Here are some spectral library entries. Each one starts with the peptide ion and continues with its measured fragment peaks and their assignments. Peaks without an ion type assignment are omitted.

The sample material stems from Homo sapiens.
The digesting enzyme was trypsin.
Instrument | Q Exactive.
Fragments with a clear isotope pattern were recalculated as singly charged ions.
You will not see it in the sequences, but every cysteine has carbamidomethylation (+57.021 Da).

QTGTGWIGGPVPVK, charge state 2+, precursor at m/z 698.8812
129.103 440 y1-H2O
130.087 244 y1-NH3
147.114 593 y1
159.093 414 immonium W
202.119 86 a2
212.105 211 b2-H2O
213.088 101 b2-NH3
230.115 129 b2
246.184 111 y2
294.182 70 int. PVP
311.175 90 int. GGPV
343.237 999 y3
371.160 76 b4-NH3
428.182 90 b5-NH3
596.386 90 y6
613.273 45 b6-H2O
614.265 94 b6-NH3
653.406 407 y7
726.355 92 b7-H2O
766.490 300 y8
840.404 171 b9-H2O
952.565 79 y9
1009.581 221 y10
1036.528 146 b11-H2O
1167.653 212 y12
Confidence in the match: almost certain, 99%

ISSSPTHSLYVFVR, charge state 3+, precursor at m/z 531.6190
120.082 181 immonium F
136.077 130 immonium Y
147.078 77 int. SS-CO
157.063 54 int. SS-H2O
157.099 46 int. SP-CO
158.094 40 y1-NH3
171.114 102 int. PT-CO
173.130 245 a2
175.074 49 int. SS
175.120 317 y1
183.114 66 b2-H2O
185.094 42 int. SP
199.111 58 int. PT
201.125 151 b2
219.151 42 int. VF-CO
225.100 92 int. HS
239.115 106 int. TH
247.146 44 int. VF
257.163 49 y2-NH3
364.189 57 int. SLY
404.235 48 y3-NH3
421.260 108 y3
423.200 31 int. SPTH
520.328 116 y4
561.313 30 y9^2
653.352 56 y11^2
683.392 288 y5
796.479 329 y6
883.510 999 y7
1002.558 141 y8-H2O
1020.570 653 y8
1103.609 66 y9-H2O
1121.620 257 y9
1218.672 254 y10
Confidence in the match: almost certain, 99%

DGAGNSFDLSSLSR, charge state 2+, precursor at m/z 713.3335
120.082 301 immonium F
129.067 82 int. GA
145.062 113 a2
155.046 27 b2-H2O
158.093 63 y1-NH3
172.073 108 int. GN
173.057 727 b2
173.130 60 int. LS-CO
175.120 314 y1
183.114 70 int. LS-H2O
186.089 27 int. GAG
201.124 106 int. LS
202.084 80 int. NS
207.114 76 int. SF-CO
216.099 76 a3
226.084 61 b3-H2O
229.120 61 int. DL
235.109 58 int. SF
241.096 55 int. GNS-H2O
243.110 39 int. AGN
244.094 251 b3
245.127 105 y2-NH3
259.106 72 int. GNS
262.153 157 y2
301.115 63 b4
332.126 37 int. SFD-H2O
350.136 77 int. SFD
358.211 40 y3-NH3
375.238 91 y3
398.134 110 b5-NH3
415.161 30 b5
445.244 25 y4-NH3
462.270 247 y4
484.181 31 b6-H2O
485.165 79 b6-NH3
549.303 664 y5
644.376 45 y6-H2O
662.388 952 y6
759.401 101 y7-H2O
777.415 999 y7
906.473 32 y8-H2O
907.464 60 y8-NH3
924.485 733 y8
993.502 169 y9-H2O
1011.517 759 y9
1107.555 25 y10-H2O
1108.533 86 y10-NH3
1125.561 256 y10
1165.557 190 y11-NH3
1182.585 417 y11
Confidence in the match: almost certain, 99%

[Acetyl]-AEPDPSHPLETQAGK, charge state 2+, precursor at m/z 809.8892
129.103 752 y1-H2O
130.087 247 y1-NH3
147.114 561 y1
186.125 102 y2-H2O
187.109 103 y2-NH3
204.136 334 y2
243.099 86 b2
258.145 149 y3-NH3
275.173 295 y3
304.140 138 int. PSH-H2O
322.151 71 int. PSH
342.130 115 int. EPD
397.173 54 int. PDPS
490.765 196 y9^2
504.281 157 y5
582.806 322 y11^2
633.329 137 y6
746.414 122 y7
843.463 999 y8
1164.603 401 y11
Confidence in the match: almost certain, 99%

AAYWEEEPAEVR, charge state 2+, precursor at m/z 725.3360
136.077 999 immonium Y
141.103 16 int. PA-CO
143.083 45 b2
158.094 31 y1-NH3
159.093 419 immonium W
169.098 30 int. PA
175.120 183 y1
201.088 28 int. AE
207.115 22 int. AY-CO
227.104 19 int. EP
235.108 15 int. AY
241.083 22 int. EE-H2O
259.094 28 int. EE
274.190 256 y2
288.134 30 b3-H2O
298.142 81 int. EPA
306.147 108 b3
316.132 71 int. WE
322.158 177 int. YW-CO
350.153 117 int. YW
370.130 11 int. EEE-H2O
388.137 10 int. EEE
397.212 45 int. PAEV
403.232 21 y3
445.174 29 int. WEE
464.233 24 a4
474.272 20 y4
479.195 24 int. YWE
492.226 35 b4
554.298 100 y5-NH3
571.324 704 y5
621.273 17 b5
682.353 77 y6-H2O
700.368 257 y6
811.399 91 y7-H2O
829.411 549 y7
940.442 160 y8-H2O
958.455 802 y8
1126.522 19 y9-H2O
1144.535 416 y9
1307.600 48 y10
Confidence in the match: almost certain, 99%